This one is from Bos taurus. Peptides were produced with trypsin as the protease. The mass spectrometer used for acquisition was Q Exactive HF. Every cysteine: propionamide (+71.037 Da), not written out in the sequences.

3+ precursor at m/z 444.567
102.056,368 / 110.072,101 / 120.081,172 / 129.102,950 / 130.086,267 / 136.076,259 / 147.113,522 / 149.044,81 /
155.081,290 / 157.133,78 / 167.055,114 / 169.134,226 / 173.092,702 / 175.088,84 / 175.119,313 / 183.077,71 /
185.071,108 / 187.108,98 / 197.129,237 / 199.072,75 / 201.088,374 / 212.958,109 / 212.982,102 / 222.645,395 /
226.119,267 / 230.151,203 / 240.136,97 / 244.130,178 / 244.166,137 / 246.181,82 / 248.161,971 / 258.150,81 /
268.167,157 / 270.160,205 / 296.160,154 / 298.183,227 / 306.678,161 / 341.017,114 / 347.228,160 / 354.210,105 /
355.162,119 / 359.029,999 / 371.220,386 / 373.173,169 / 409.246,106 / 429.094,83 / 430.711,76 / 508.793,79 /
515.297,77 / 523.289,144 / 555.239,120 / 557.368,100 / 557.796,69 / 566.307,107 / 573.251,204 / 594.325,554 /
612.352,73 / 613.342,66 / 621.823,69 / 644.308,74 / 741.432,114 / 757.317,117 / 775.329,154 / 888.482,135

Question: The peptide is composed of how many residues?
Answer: It has 11 residues.

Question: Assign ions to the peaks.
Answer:
* 102.056 = imm. E
* 129.102 = y1-H2O
* 130.086 = y1-NH3
* 147.113 = y1
* 173.092 = a2
* 183.077 = b2-H2O
* 201.088 = b2
* 222.645 = y4²⁺
* 230.151 = y2-H2O
* 248.161 = y2
* 347.228 = y3
* 355.162 = int EDK-H2O
* 371.220 = y6-H2O²⁺
* 373.173 = int EDK
* 508.793 = y8²⁺
* 555.239 = b5-H2O
* 557.368 = y5
* 557.796 = y9-NH3²⁺
* 566.307 = y9²⁺
* 573.251 = b5
* 621.823 = y10-H2O²⁺
* 741.432 = y6-H2O
* 757.317 = b6-H2O
* 775.329 = b6
* 888.482 = y7

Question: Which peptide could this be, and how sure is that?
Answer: AEDKEW[Oxidation]LPVTK [0.90]

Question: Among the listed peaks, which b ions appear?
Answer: b2, b5 and b6.

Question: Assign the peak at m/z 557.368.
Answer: Peak m/z 557.368 -> y5: the last 5 residues (LPVTK), charge 1+.

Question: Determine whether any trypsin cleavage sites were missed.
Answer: Missed cleavage count: 1; located after K4.